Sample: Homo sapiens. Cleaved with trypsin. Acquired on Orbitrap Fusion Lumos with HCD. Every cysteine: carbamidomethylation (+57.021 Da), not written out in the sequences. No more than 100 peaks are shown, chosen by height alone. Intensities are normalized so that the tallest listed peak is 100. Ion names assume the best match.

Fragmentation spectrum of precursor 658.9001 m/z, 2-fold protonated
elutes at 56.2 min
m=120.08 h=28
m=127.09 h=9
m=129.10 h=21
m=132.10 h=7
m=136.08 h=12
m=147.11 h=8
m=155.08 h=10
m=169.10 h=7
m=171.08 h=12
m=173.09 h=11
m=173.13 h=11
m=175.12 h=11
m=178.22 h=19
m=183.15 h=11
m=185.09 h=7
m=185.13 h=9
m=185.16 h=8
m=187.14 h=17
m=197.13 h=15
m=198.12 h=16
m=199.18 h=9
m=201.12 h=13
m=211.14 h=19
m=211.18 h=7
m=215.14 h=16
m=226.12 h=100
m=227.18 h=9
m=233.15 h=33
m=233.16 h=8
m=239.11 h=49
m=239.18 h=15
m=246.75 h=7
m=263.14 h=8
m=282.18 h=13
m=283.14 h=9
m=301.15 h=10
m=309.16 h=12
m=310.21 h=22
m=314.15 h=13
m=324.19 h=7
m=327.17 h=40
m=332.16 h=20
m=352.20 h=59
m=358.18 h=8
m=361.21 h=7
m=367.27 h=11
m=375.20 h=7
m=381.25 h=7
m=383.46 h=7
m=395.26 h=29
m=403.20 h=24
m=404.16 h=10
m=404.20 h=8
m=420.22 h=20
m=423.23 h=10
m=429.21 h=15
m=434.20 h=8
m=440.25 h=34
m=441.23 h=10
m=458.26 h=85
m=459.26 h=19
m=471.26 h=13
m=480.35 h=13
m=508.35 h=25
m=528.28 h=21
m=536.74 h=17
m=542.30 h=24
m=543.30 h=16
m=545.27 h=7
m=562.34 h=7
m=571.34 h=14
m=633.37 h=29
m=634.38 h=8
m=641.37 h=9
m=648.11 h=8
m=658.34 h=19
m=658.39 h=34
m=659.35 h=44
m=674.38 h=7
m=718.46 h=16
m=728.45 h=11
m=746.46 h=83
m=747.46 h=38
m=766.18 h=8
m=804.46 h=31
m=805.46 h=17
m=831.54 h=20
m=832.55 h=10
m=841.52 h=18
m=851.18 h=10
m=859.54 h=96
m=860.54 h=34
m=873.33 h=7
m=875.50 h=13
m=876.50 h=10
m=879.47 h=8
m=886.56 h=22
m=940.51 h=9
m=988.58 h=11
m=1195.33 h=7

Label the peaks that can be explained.
132.10 → y1 +L
233.15 → y2 +T
361.21 → y3 +Q
458.26 → y4 +P
571.34 → y5 +L
239.11 → b2 +TH
352.20 → b3 +L
562.34 → b5 +PL
633.37 → b6 +A
746.46 → b7 +L
859.54 → b8 +L
215.14 → y2-H2O
440.25 → y4-H2O
441.23 → y4-NH3
728.45 → b7-H2O
841.52 → b8-H2O
718.46 → a7
831.54 → a8
282.18 → internal PLA
309.16 → internal PQT-H2O
327.17 → internal PQT
395.26 → internal LPLA
508.35 → internal PLALL
459.26 → y4 iso1
634.38 → b6 iso1
747.46 → b7 iso1
832.55 → a8 iso1
860.54 → b8 iso1

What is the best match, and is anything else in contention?
THLPLALLPQTL
Confidence: firm
Other candidates: none

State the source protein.
Sulfotransferase 1A1 (SULT1A1, P50225), residues 107 to 118; it is shared, with other genes numbering 1.

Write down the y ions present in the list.
y1, y2, y3, y4 and y5.

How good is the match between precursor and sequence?
The theoretical value, m/z 658.9005, yields a relative error of -0.6 ppm.

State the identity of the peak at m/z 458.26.
That peak, m/z 458.26, is y4: the last 4 residues (PQTL), charge 1+.